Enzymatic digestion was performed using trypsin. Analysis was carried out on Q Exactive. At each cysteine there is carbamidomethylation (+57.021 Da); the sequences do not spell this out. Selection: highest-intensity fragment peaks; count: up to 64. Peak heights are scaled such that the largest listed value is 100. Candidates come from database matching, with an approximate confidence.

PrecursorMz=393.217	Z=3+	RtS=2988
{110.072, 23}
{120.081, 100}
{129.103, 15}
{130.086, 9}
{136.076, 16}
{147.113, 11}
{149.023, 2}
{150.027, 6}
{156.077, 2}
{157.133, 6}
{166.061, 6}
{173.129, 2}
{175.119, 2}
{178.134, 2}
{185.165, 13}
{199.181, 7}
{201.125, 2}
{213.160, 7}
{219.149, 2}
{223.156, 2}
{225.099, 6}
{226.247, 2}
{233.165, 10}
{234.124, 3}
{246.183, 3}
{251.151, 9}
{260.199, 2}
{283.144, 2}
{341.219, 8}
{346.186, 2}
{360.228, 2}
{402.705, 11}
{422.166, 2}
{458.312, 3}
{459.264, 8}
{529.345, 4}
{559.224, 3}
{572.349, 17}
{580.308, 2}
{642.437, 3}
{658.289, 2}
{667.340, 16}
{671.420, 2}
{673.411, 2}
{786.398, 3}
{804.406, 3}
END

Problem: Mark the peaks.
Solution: Imm-H 110.07 | Imm-F 120.08 | y1-H2O 129.10 | y1-NH3 130.09 | Imm-Y 136.08 | y1 147.11 | internal LH-CO 223.16 | internal HS 225.10 | a2 233.17 | y2 246.18 | internal LH 251.15 | y3 360.23 | y7 2+ 402.71 | internal SGYN 422.17 | y5 580.31 | y6 667.34 | y7-H2O 786.40 | y7 804.41

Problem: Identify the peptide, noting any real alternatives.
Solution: FLLHSGYNVK
Conf.: 99%

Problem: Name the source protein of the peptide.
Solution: Dihydroflavonol 4-reductase (A0A3Q7E8Y5), residues 602 to 611; it is shared, with other genes numbering 1.